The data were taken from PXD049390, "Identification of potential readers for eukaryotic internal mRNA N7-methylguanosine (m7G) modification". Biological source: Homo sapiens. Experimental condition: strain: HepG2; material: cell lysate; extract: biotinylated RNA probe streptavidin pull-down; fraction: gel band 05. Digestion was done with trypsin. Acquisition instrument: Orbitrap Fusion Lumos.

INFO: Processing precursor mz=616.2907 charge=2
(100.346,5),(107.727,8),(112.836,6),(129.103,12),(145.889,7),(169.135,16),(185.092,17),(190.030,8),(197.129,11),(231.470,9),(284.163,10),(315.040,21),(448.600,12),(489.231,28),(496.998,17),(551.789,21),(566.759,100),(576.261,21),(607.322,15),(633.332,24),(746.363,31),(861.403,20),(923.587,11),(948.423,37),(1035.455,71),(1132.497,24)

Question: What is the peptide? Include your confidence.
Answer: VPSSDGLSGPC[+57.0215]R - very high, 99%

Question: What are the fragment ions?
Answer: 489.231 -> y4, 576.261 -> y5, 746.363 -> y7, 861.403 -> y8, 948.423 -> y9, 1035.455 -> y10, 1132.497 -> y11, 566.759 -> y11^2, 197.129 -> b2, 284.163 -> b3, 169.135 -> a2, 185.092 -> internal PS

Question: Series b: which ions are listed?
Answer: b2 and b3.

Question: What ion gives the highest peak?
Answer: The peak at m/z 566.759 comes from y11^2, that is, the last 11 residues (PSSDGLSGPCR), charge 2+.